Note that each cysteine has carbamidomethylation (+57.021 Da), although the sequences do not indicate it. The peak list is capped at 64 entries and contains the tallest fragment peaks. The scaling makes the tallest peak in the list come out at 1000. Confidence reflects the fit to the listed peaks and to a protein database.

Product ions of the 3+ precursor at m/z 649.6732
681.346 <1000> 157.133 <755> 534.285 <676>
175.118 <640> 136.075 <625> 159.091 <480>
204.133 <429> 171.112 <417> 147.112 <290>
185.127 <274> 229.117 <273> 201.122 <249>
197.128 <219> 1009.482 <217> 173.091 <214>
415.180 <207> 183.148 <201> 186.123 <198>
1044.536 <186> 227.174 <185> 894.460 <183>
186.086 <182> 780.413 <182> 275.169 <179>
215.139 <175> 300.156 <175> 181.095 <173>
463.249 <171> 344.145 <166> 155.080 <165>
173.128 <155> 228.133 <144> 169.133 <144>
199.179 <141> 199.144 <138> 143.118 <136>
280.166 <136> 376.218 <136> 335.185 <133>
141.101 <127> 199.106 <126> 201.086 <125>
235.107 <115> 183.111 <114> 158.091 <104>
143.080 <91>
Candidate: ALDDLPTVLDNVFASTAGK
Probability correct: 99%
Modifications: none; Formula: C86H139N21O30; Monoisotopic mass: 1945.9997 Da; Mass error: -1.0 ppm; Cleavages seen: 13 of 18; Measured neutral mass: 1945.998 Da
Assignments: {"y1": 147.112, "TA-H2O internal": 155.080, "a2": 157.133, "PT-CO internal": 171.112, "TA internal": 173.091, "TV-CO internal": 173.128, "PT-H2O internal": 181.095, "TV-H2O internal": 183.111, "b2": 185.127, "y2-H2O": 186.123, "PT internal": 199.106, "TV internal": 201.122, "y2": 204.133, "LD internal": 229.117, "y3": 275.169, "b3": 300.156, "LDD internal": 344.145, "y4": 376.218, "b4": 415.180, "y5": 463.249, "y6": 534.285, "y7": 681.346, "y8": 780.413, "y9": 894.460, "y10": 1009.482}

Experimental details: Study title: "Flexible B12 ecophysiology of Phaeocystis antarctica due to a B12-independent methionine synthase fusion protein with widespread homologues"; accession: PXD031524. The sample comes from Phaeocystis antarctica. Proteins were digested with trypsin. Tandem mass spectra were obtained on Q Exactive.